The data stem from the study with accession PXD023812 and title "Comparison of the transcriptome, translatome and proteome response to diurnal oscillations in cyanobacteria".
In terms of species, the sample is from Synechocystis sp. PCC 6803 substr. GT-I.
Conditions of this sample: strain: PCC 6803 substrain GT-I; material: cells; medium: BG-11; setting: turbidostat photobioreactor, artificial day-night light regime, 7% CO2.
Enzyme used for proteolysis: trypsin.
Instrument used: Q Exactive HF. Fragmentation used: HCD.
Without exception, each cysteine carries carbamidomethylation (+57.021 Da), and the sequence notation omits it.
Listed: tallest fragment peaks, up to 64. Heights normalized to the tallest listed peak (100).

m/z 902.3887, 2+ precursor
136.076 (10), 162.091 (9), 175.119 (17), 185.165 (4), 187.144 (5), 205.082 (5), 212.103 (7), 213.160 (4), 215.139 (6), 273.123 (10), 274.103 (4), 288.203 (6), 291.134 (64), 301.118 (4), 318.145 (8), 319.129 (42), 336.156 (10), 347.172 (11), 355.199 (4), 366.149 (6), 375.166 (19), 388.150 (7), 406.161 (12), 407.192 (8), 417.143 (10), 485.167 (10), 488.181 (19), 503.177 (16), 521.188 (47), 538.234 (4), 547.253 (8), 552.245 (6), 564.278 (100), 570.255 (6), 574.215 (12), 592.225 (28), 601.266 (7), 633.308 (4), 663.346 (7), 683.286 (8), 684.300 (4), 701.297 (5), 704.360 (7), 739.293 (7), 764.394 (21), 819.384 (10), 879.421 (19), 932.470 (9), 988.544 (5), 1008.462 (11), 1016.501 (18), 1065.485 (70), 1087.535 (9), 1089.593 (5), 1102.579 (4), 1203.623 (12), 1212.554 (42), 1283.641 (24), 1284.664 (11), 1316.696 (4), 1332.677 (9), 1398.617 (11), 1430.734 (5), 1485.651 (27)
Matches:
1. [+26.0157]-EYSDAFGEDTVPYER | 0.85
Modifications: an acetaldehyde adduct on the N-terminus
Precursor error: -0.4 ppm
Intensity explained: 63%
Cleavages seen: 11 of 14
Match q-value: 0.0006
Organism: Synechocystis sp.
Stretches of unproven order: E1-Y2, P12-E14
Fragment assignments: 136.076 [imm. Y], 175.119 [y1], 274.103 [internal-SDA], 291.134 [a2], 301.118 [b2-18], 319.129 [b2], 388.150 [b3-18], 406.161 [b3], 503.177 [b4-18], 521.188 [b4], 547.253 [y4-17], 564.278 [y4], 574.215 [b5-18], 592.225 [b5], 663.346 [y5], 739.293 [b6], 764.394 [y6], 879.421 [y7], 1008.462 [y8], 1065.485 [y9], 1212.554 [y10], 1398.617 [y12], 1485.651 [y13]